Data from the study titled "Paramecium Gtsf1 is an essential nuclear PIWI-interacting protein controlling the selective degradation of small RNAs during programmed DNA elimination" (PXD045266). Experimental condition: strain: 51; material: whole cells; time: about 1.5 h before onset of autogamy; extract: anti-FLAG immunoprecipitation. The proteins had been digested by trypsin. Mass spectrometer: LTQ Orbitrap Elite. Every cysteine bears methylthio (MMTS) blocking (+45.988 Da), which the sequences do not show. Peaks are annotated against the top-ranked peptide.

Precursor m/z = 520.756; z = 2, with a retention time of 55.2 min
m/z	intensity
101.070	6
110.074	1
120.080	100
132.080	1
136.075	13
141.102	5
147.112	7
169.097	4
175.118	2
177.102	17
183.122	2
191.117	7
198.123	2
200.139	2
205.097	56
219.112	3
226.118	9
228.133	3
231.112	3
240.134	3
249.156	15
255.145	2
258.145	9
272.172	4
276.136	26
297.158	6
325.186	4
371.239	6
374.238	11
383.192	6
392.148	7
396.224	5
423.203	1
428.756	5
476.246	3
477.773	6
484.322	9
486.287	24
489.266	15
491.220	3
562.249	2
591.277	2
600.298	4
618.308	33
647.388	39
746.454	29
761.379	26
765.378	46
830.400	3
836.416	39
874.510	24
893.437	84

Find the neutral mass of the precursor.
Neutral mass = 2 × (m/z − 1.00728) = 1039.497 Da.

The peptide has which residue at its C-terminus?
Lysine, symbol K.

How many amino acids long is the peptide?
9 residues long.

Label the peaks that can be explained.
y_1 (147.112), y_3 (374.238), y_4 (489.266), y_5 (618.308), y_6 (765.378), y_6 2+ (383.192), y_7 (836.416), y_8 (893.437), b_2 (205.097), b_3 (276.136), b_4 (423.203), y_2-NH3 (258.145), y_5-H2O (600.298), a_2 (177.102), int. AF-CO (191.117), int. VQ-CO (200.139), int. AF (219.112), int. VQ (228.133), int. FED (392.148), immonium Q (101.070), immonium F (120.080)

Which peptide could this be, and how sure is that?
FGAFEDVQK (confidence 0.99)

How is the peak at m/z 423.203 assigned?
m/z 423.203 is b_4: the first 4 residues (FGAF), charge 1+.

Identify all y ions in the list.
y1, y3, y4, y5, y6, y7 and y8.

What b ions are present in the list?
b2, b3 and b4.